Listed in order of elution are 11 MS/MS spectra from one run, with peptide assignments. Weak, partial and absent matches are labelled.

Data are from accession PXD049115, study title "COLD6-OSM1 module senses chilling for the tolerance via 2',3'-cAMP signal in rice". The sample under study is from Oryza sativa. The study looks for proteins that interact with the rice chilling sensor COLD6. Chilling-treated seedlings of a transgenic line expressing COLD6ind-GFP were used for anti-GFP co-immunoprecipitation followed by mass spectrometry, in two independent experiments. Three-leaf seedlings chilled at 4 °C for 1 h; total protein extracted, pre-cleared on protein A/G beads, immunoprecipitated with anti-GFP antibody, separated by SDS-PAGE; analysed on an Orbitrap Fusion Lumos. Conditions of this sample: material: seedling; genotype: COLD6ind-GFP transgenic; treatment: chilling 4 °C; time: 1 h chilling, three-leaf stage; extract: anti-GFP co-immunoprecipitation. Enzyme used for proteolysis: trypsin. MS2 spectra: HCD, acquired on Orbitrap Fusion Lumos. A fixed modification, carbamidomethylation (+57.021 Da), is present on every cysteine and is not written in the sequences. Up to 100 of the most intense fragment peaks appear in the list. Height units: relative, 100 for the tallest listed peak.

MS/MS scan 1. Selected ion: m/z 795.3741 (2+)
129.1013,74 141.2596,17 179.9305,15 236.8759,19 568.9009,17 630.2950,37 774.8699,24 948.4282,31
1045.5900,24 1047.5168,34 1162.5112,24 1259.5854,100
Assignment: DSKPDVGDEKNTER
Confidence in the match: 0.90
Close rivals: none
Calculated monoisotopic mass: 1588.7329 Da
Bonds covered: 4 of 13
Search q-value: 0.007
Taxon: Oryza sativa
Neutral mass: 1588.734 Da
Order not shown by the fragments: D1-K3, G7-R14
Peak annotations: 630.2950 is y(11)++; 948.4282 is y(8)+; 1047.5168 is y(9)+; 1162.5112 is y(10)+; 1259.5854 is y(11)+

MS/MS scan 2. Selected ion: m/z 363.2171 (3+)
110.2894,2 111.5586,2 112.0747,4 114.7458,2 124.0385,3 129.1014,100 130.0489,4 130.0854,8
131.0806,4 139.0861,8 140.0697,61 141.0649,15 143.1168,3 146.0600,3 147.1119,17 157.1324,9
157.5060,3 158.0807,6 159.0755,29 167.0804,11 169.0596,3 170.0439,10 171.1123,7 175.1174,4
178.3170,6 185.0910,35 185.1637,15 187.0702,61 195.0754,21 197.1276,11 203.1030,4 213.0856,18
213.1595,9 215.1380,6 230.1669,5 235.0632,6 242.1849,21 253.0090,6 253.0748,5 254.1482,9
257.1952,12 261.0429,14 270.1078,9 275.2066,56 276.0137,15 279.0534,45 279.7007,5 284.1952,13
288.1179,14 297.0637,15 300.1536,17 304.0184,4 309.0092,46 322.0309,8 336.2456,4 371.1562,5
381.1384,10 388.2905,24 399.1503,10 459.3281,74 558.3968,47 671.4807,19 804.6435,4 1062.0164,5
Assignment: ETGEIVAIKK
Confidence in the match: 0.99
Close rivals: none
Calculated monoisotopic mass: 1086.6285 Da
Bonds covered: 7 of 9
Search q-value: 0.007
Taxon: Oryza sativa
Neutral mass: 1086.629 Da
Order not shown by the fragments: E1-G3
Peak annotations: 129.1014 is y(1)-H2O+; 130.0854 is y(1)-NH3+; 147.1119 is y(1)+; 203.1030 is a(2)+; 213.0856 is b(2)-H2O+; 230.1669 is y(4)++; 257.1952 is y(2)-H2O+; 270.1078 is b(3)-H2O+; 275.2066 is y(2)+; 279.7007 is y(5)++; 284.1952 is int IVA; 288.1179 is b(3)+; 300.1536 is int GEI; 336.2456 is y(6)++; 388.2905 is y(3)+; 399.1503 is b(4)-H2O+; 459.3281 is y(4)+; 558.3968 is y(5)+; 671.4807 is y(6)+

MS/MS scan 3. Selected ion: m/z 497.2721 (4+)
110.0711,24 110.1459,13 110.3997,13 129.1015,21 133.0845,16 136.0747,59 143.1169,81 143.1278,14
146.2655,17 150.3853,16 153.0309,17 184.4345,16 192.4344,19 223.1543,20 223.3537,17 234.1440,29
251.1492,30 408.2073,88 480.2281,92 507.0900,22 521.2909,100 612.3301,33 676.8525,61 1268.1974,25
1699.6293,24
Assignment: HLKDTKPQFQEIISSSK
Confidence in the match: 0.60
Close rivals: HLKDTKPQFQEILSSSK - 0.25
Leucine and isoleucine cannot be told apart here.
Neutral mass: 1985.059 Da
Peak annotations under the best match: 110.0711 is imm H; 129.1015 is y(1)-H2O+; 223.1543 is a(2)+; 234.1440 is y(2)+; 251.1492 is b(2)+; 408.2073 is y(4)+; 521.2909 is y(5)+; 612.3301 is b(10)++; 676.8525 is b(11)++

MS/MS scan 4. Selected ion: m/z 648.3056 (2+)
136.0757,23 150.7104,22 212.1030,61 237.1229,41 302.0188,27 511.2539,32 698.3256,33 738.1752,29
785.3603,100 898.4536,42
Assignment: GEPNISYICSR
Confidence in the match: 0.90
Close rivals: none
Calculated monoisotopic mass: 1294.5976 Da
Bonds covered: 3 of 10
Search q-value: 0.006
Neutral mass: 1294.597 Da
Order not shown by the fragments: G1-N4, Y7-R11
Peak annotations: 136.0757 is imm Y; 212.1030 is int PN; 511.2539 is b(5)+; 698.3256 is y(5)+; 785.3603 is y(6)+; 898.4536 is y(7)+

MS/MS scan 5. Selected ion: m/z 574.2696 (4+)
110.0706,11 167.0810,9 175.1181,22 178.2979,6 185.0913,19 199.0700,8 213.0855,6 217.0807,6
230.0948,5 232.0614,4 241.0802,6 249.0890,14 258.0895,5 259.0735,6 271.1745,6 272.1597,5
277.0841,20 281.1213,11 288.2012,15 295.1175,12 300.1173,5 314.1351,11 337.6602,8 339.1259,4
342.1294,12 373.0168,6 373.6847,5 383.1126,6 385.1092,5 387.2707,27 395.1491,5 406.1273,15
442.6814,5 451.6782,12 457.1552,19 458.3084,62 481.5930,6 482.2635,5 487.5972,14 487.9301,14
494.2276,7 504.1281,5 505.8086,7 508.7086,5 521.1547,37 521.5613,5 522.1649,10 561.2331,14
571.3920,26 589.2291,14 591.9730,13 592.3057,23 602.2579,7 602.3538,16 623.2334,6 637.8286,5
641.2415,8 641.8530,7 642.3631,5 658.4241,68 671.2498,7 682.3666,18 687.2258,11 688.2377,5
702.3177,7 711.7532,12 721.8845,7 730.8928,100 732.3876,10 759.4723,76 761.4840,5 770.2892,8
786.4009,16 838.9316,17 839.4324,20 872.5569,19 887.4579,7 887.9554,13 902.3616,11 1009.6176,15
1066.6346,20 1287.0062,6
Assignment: M[+15.9949]EEDPSEPCHGHITSLAVLR
Confidence in the match: 0.99
Close rivals: none
Calculated monoisotopic mass: 2293.0467 Da
Bonds covered: 17 of 19
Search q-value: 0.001
Neutral mass: 2293.049 Da
Order not shown by the fragments: M1-E2, S6-E7
Peak annotations: 110.0706 is imm H; 167.0810 is int PS-H2O; 175.1181 is y(1)+; 185.0913 is int PS; 199.0700 is int SE-H2O; 213.0855 is b(2)-CH4SO+; 217.0807 is int SE; 230.0948 is int PC-CO; 249.0890 is a(2)+; 258.0895 is int PC; 259.0735 is b(2)-H2O+; 271.1745 is y(2)-NH3+; 272.1597 is int SLA; 277.0841 is b(2)+; 288.2012 is y(2)+; 300.1173 is int DPS; 314.1351 is int PSE; 342.1294 is b(3)-CH4SO+; 387.2707 is y(3)+; 395.1491 is int PCH; 406.1273 is b(3)+; 457.1552 is b(4)-CH4SO+; 458.3084 is y(4)+; 487.5972 is y(13)+++; 487.9301 is y(13)+++ isotope; 521.1547 is b(4)+; 571.3920 is y(5)+; 589.2291 is int PCHGH; 591.9730 is y(16)+++; 592.3057 is y(16)+++ isotope; 602.3538 is y(11)++; 641.2415 is b(6)-CH4SO+; 658.4241 is y(6)+; 682.3666 is y(12)++; 687.2258 is b(6)-H2O+; 702.3177 is int PCHGHI; 711.7532 is b(12)++; 721.8845 is y(13)-H2O++; 730.8928 is y(13)++; 759.4723 is y(7)+; 786.4009 is y(14)-H2O++; 838.9316 is y(15)++; 839.4324 is y(15)++ isotope; 872.5569 is y(8)+; 887.4579 is y(16)++; 887.9554 is y(16)++ isotope; 1009.6176 is y(9)+; 1066.6346 is y(10)+

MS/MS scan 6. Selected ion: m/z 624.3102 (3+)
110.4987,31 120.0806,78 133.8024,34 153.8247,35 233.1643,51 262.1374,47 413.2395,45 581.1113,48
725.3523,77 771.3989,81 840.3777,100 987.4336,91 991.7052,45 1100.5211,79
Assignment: EKVNNSVLFDQATYDK
Confidence in the match: 0.90
Close rivals: none
Calculated monoisotopic mass: 1869.9109 Da
Bonds covered: 5 of 15
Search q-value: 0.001
Neutral mass: 1869.909 Da
Order not shown by the fragments: E1-V7, Q11-Y14, D15-K16
Peak annotations: 120.0806 is imm F; 262.1374 is y(2)+; 725.3523 is y(6)+; 771.3989 is b(7)+; 840.3777 is y(7)+; 987.4336 is y(8)+; 1100.5211 is y(9)+

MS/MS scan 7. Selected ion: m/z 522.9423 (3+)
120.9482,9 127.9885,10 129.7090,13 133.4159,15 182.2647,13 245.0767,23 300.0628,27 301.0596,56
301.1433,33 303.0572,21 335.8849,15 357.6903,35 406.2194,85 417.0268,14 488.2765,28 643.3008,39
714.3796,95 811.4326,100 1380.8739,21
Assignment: TQELNGIPPEAIER
Confidence in the match: 0.90
Close rivals: none
Calculated monoisotopic mass: 1565.8049 Da
Bonds covered: 4 of 13
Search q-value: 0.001
Taxon: Oryza sativa
Neutral mass: 1565.805 Da
Order not shown by the fragments: T1-G6, P9-E10, A11-R14
Peak annotations: 357.6903 is y(6)++; 406.2194 is y(7)++; 488.2765 is y(4)+; 643.3008 is b(6)+; 714.3796 is y(6)+; 811.4326 is y(7)+

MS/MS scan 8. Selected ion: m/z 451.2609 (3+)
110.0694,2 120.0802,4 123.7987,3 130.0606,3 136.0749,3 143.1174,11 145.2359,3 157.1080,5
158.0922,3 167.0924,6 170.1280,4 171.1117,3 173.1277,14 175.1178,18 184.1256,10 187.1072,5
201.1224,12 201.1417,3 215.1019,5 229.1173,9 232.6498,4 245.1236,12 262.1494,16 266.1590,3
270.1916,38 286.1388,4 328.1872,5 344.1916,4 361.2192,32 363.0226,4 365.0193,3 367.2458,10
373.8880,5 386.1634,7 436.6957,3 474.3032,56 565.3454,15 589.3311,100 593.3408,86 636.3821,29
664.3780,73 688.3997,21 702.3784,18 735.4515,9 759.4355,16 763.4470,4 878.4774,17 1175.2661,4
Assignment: RLPPEAVDLVSR
Confidence in the match: 0.99
Close rivals: none
Calculated monoisotopic mass: 1350.7619 Da
Bonds covered: 10 of 11
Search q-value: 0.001
Neutral mass: 1350.761 Da
Order not shown by the fragments: R1-L2
Peak annotations: 143.1174 is int AV-CO; 157.1080 is y(1)-H2O+; 158.0922 is y(1)-NH3+; 171.1117 is int AV; 175.1178 is y(1)+; 184.1256 is b(3)++; 187.1072 is int VS; 201.1224 is int DL-CO; 215.1019 is int VD; 229.1173 is int DL; 232.6498 is b(4)++; 245.1236 is y(2)-NH3+; 262.1494 is y(2)+; 270.1916 is b(2)+; 286.1388 is int AVD; 328.1872 is int VDL; 344.1916 is y(3)-NH3+; 361.2192 is y(3)+; 367.2458 is b(3)+; 474.3032 is y(4)+; 565.3454 is a(5)+; 589.3311 is y(5)+; 593.3408 is b(5)+; 636.3821 is a(6)+; 664.3780 is b(6)+; 688.3997 is y(6)+; 735.4515 is a(7)+; 759.4355 is y(7)+; 763.4470 is b(7)+; 878.4774 is b(8)+

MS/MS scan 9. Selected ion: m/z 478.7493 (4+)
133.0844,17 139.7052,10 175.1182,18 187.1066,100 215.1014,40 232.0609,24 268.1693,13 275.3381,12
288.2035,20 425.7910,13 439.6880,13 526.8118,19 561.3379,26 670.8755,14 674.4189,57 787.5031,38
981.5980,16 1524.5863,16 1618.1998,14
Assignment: DVVDGSSAEAGHIIATTIR
Confidence in the match: 0.90
Close rivals: none
Calculated monoisotopic mass: 1910.9698 Da
Bonds covered: 8 of 18
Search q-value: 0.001
Taxon: Oryza sativa
Neutral mass: 1910.968 Da
Order not shown by the fragments: D1-V2, V3-E9, G11-H12, A15-T17
Peak annotations: 175.1182 is y(1)+; 187.1066 is a(2)+; 215.1014 is b(2)+; 288.2035 is y(2)+; 526.8118 is y(10)++; 561.3379 is y(5)+; 674.4189 is y(6)+; 787.5031 is y(7)+; 981.5980 is y(9)+

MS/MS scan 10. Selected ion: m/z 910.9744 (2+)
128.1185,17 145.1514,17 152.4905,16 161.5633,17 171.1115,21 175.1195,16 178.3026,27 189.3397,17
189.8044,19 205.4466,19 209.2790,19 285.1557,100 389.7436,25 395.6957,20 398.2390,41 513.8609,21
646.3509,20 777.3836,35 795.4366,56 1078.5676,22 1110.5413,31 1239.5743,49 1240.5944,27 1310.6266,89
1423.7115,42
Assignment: AVNLLAEAEDKSYIER
Confidence in the match: 0.99
Close rivals: none
Calculated monoisotopic mass: 1819.9316 Da
Bonds covered: 8 of 15
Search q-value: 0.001
Taxon: Oryza sativa
Neutral mass: 1819.934 Da
Order not shown by the fragments: A1-V2, A8-D10, K11-E15
Peak annotations: 171.1115 is b(2)+; 175.1195 is y(1)+; 285.1557 is b(3)+; 398.2390 is b(4)+; 795.4366 is y(6)+; 1110.5413 is y(9)+; 1239.5743 is y(10)+; 1310.6266 is y(11)+; 1423.7115 is y(12)+

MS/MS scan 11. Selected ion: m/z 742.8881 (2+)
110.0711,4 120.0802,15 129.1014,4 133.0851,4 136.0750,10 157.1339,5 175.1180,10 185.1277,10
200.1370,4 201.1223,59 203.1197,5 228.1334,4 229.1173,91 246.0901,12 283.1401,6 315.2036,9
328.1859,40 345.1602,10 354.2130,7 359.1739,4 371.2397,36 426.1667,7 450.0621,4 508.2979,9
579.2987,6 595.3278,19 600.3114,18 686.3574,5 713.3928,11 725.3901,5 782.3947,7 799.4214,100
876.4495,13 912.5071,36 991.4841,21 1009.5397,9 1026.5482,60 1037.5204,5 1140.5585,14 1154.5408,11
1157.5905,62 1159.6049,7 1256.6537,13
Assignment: DLVMNLGFSHPVR
Confidence in the match: 0.99
Close rivals: none
Calculated monoisotopic mass: 1483.7606 Da
Bonds covered: 9 of 12
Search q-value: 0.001
Neutral mass: 1483.762 Da
Order not shown by the fragments: D1-L2, G7-F8, P11-V12
Peak annotations: 110.0711 is imm H; 120.0802 is imm F; 175.1180 is y(1)+; 200.1370 is int NL-CO; 201.1223 is a(2)+; 228.1334 is int NL; 229.1173 is b(2)+; 246.0901 is int MN; 328.1859 is b(3)+; 345.1602 is int VMN; 354.2130 is y(3)-NH3+; 359.1739 is int MNL; 371.2397 is y(3)+; 508.2979 is y(4)+; 579.2987 is y(10)++; 595.3278 is y(5)+; 686.3574 is b(6)+; 782.3947 is y(7)-NH3+; 799.4214 is y(7)+; 912.5071 is y(8)+; 1026.5482 is y(9)+; 1140.5585 is y(10)-NH3+; 1157.5905 is y(10)+; 1256.6537 is y(11)+